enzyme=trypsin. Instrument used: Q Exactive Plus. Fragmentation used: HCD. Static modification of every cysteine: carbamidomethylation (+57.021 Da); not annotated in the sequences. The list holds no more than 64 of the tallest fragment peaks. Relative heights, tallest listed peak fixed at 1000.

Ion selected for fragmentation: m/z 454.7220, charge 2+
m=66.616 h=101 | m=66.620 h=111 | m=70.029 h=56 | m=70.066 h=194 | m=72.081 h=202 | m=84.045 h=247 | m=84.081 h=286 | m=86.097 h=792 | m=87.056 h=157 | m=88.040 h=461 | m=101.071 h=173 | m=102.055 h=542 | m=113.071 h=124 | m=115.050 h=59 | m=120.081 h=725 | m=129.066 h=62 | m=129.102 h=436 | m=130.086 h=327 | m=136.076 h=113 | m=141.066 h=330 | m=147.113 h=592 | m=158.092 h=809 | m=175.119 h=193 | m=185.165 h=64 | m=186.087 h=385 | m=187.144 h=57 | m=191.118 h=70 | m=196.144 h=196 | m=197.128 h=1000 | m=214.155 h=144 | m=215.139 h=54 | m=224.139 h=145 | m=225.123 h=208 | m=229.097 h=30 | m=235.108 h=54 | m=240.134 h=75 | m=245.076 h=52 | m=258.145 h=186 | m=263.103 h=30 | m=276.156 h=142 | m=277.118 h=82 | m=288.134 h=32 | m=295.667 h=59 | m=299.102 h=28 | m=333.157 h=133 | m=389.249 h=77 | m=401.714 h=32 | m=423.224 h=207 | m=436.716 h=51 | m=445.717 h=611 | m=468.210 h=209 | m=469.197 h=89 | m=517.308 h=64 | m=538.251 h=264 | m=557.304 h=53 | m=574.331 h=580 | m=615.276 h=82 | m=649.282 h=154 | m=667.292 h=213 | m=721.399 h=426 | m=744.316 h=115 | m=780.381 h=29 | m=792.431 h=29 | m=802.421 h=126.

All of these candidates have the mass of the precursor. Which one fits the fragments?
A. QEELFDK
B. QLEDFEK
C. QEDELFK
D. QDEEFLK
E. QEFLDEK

Answer: B
Matched fragment ions of the b and y series: 2 for A, 6 for B, 2 for C, 2 for D and 3 for E.

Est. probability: 99%
Fragment ions: E-H2O immonium (84.045), K-NH3 immonium (84.081), L/I immonium (86.097), D immonium (88.040), a1 (101.071), E immonium (102.055), F immonium (120.081), y1-H2O (129.102), y1-NH3 (130.086), y1 (147.113), a2 (214.155), b2-H2O (224.139), b2-NH3 (225.123), y2-H2O (258.145), y2 (276.156), y3 (423.224), precursor-H2O++ (445.717), b4-H2O (468.210), b4-NH3 (469.197), y4 (538.251), b5-H2O (615.276), y5-H2O (649.282), y5 (667.292), b6-H2O (744.316), y6 (780.381)
Probable second peptide in the scan: NAFGQTLR, 2+, precursor 453.74. Ions: y1 (175.119), b2 (186.087), b3 (333.157), y3 (389.249), y4 (517.308), y5 (574.331), y6 (721.399)